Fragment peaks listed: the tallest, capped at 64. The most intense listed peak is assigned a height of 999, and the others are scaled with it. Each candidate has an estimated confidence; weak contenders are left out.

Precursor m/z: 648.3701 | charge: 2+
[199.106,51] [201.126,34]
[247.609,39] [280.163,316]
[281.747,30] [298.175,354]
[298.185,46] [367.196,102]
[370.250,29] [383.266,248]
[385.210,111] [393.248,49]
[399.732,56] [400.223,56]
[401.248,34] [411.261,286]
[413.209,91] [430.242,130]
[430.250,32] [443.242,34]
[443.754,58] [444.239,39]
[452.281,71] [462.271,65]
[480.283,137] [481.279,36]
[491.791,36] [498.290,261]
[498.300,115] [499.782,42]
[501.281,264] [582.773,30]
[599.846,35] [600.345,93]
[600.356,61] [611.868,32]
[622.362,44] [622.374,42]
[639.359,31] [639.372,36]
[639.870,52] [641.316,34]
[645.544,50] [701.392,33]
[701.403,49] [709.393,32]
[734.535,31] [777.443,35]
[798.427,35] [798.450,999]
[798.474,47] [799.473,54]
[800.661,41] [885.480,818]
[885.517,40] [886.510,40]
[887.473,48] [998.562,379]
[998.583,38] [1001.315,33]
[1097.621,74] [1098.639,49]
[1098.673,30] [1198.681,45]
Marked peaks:
430.242: y4
501.281: y5 +A
600.345: y6 +V
701.392: y7 +T
798.450: y8 +P
399.732: y8²⁺
885.480: y9 +S
443.242: y9²⁺
998.562: y10 +I
499.782: y10²⁺
1097.621: y11 +V
1198.681: y12 +T
599.846: y12²⁺
199.106: b2 +PT
298.175: b3 +V
411.261: b4 +I
498.290: b5 +S
413.209: y4-NH3
280.163: b3-H2O
393.248: b4-H2O
480.283: b5-H2O
777.443: b8-H2O
383.266: a4
639.359: precursor-H2O²⁺
385.210: internal SPTV
622.362: internal PTVAPR
ID: PTVISPTVAPRTG, confident
Chemical formula: C57H98N16O18
Theoretical neutral mass: 1294.7245 Da
Mass error: +0.9 ppm
Matched intensity: 74%
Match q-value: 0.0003
Source protein: Calpain-3 (Capn3, Q64691)
Protein's organism: Mus musculus
Neutral mass: 1294.726 Da

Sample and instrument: The sample was obtained from Mus musculus. Endogenous peptide extraction from mouse plasma (6 µL equivalent) and organs (400 µg equivalent); timsTOF HT LC-MS with DDA and DIA acquisition; some liver DDA runs compare precursor charge ranges 1-5 and 2-5. Sample conditions: material: muscle; extract: endogenous peptide extract. The peptides went into the measurement without being digested by a protease. Mass spectrometer used: timsTOF HT.